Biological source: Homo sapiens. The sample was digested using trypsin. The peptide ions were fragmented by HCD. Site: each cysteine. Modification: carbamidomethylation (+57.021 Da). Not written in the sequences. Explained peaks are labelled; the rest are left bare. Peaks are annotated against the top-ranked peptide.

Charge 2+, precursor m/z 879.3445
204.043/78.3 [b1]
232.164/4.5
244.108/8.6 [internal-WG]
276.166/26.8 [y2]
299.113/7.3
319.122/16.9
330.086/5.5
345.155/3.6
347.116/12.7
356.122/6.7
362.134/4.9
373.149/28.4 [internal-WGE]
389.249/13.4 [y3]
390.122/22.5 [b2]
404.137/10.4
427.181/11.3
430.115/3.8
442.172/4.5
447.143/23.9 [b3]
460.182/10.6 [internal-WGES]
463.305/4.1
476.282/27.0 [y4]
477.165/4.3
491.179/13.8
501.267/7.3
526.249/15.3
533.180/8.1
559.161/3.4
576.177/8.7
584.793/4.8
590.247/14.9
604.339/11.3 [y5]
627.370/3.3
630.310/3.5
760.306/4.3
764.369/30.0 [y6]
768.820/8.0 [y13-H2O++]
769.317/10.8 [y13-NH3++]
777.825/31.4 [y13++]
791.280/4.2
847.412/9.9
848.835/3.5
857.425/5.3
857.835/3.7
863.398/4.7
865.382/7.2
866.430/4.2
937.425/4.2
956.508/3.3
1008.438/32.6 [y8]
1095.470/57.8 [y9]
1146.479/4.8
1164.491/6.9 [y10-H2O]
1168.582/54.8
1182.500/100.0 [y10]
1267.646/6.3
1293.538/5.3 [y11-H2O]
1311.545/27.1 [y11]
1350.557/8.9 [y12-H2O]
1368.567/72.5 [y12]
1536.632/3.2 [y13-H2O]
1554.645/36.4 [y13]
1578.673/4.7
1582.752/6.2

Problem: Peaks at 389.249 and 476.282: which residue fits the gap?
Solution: The match is serine (S): gap 87.033, residue mass 87.032.

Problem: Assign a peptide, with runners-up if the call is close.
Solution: [+43.0058]-CWGESSEDCQSLTR
ID confidence: 0.99
Lower-ranked matches: none close

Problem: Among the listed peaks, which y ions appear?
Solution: y2, y3, y4, y5, y6, y8, y9, y10, y11, y12 and y13.

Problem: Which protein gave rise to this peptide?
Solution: Receptor tyrosine-protein kinase erbB-2 (ERBB2, P04626), residues 204 to 217.